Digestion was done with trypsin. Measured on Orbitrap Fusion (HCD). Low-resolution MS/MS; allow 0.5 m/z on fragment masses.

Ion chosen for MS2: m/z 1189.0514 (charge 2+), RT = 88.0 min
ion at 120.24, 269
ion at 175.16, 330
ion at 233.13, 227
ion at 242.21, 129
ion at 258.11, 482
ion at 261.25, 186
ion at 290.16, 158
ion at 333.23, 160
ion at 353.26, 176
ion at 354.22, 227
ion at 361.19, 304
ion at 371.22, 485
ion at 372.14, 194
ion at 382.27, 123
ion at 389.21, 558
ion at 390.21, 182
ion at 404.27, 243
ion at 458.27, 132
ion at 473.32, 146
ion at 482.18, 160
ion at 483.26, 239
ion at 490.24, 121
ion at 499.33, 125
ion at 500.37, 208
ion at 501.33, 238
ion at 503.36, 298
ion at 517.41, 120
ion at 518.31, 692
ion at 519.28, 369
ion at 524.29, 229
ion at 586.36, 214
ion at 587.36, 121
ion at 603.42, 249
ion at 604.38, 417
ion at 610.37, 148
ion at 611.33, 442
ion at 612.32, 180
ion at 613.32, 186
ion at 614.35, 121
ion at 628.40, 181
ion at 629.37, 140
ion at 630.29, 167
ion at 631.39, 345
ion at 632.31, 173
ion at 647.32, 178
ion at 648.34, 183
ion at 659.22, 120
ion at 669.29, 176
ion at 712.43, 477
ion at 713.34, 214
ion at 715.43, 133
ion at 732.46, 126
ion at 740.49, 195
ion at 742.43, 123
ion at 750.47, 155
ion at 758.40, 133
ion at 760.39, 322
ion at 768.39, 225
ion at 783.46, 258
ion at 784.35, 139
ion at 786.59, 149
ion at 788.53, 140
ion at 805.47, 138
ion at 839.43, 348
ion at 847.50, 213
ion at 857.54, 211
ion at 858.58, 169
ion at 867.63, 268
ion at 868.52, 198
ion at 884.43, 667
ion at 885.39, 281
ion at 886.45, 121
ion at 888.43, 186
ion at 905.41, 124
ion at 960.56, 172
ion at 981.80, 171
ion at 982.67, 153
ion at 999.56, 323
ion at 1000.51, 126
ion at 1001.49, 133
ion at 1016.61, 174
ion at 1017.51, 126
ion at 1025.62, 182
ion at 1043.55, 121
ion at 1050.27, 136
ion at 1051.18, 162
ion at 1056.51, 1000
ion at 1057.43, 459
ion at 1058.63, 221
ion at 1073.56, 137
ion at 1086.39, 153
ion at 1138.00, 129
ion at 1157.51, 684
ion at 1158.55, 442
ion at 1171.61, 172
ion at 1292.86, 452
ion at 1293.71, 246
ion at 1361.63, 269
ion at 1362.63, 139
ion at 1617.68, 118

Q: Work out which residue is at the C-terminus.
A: The residue is arginine (R).

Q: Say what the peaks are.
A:
* 175.16 = y1 +R
* 290.16 = y2 +D
* 361.19 = y3 +A
* 524.29 = y4 +Y
* 611.33 = y5 +S
* 712.43 = y6 +T
* 783.46 = y7 +A
* 884.43 = y8 +T
* 1056.51 = y10 +GD
* 1157.51 = y11 +T
* 1361.63 = y13 +GF
* 1617.68 = y15 +QQ
* 261.25 = b2 +FL
* 389.21 = b3 +Q
* 518.31 = b4 +E
* 631.39 = b5 +L
* 760.39 = b6 +E
* 888.43 = b7 +Q
* 1016.61 = b8 +Q
* 1073.56 = b9 +G
* 371.22 = b3-H2O
* 500.37 = b4-H2O
* 501.33 = b4-NH3
* 613.32 = b5-H2O
* 742.43 = b6-H2O
* 233.13 = a2
* 490.24 = a4
* 603.42 = a5
* 732.46 = a6
* 999.56 = y9 or b8-NH3
* 390.21 = b3 iso1
* 612.32 = y5 iso1
* 632.31 = b5 iso1
* 713.34 = y6 iso1
* 784.35 = y7 iso1
* 885.39 = y8 iso1
* 1017.51 = b8 iso1
* 1057.43 = y10 iso1
* 1158.55 = y11 iso1
* 1362.63 = y13 iso1

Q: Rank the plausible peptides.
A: FLQELEQQGFTGDTATSYADR
Chance of being right: 0.99

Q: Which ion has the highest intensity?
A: The peak at m/z 1056.51 belongs to y10, i.e. the last 10 residues (GDTATSYADR), charge 1+.

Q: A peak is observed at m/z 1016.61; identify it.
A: The identity of the m/z 1016.61 peak is b8: the first 8 residues (FLQELEQQ), charge 1+.

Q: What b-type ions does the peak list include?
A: b2, b3, b4, b5, b6, b7, b8 and b9.

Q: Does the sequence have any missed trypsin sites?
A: No.